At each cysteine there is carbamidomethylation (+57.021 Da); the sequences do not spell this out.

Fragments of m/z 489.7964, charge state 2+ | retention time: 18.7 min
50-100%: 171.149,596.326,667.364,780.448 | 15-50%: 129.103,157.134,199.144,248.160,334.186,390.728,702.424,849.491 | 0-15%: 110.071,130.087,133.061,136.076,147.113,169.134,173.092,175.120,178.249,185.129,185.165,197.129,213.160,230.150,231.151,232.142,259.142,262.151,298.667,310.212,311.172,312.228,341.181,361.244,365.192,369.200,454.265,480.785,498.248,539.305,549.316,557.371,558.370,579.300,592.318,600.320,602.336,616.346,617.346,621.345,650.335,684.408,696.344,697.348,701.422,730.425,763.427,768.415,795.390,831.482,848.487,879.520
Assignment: VVLAGGLHGR
Confidence in the match: 0.99
PTMs: none
Elemental formula: C43H75N15O11
Theoretical neutral mass: 977.5770 Da
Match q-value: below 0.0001
Taxon: Moorella thermoacetica
Matched peaks: 175.120 -> y(1) +R; 232.142 -> y(2) +G; 369.200 -> y(3) +H; 539.305 -> y(5) +GL; 596.326 -> y(6) +G; 298.667 -> y(6)^2; 667.364 -> y(7) +A; 334.186 -> y(7)^2; 780.448 -> y(8) +L; 390.728 -> y(8)^2; 879.520 -> y(9) +V; 199.144 -> b(2) +VV; 312.228 -> b(3) +L; 579.300 -> y(6)-NH3; 650.335 -> y(7)-NH3; 763.427 -> y(8)-NH3; 171.149 -> a(2); 157.134 -> LA-CO internal; 185.129 -> LA internal; 185.165 -> VL-CO internal; 213.160 -> VL internal; 365.192 -> GGLH internal; 110.071 -> immonium H
Probable co-eluting peptide: KFGSPVITK (2+, m/z 488.80): 147.113 -> y(1); 248.160 -> y(2); 361.244 -> y(3); 616.346 -> b(6); 701.422 -> y(7); 848.487 -> y(8)

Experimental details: Taxonomy: Moorella thermoacetica ATCC 39073. Digestion protease: trypsin. Acquisition details: instrument Orbitrap Fusion Lumos, fragmentation HCD.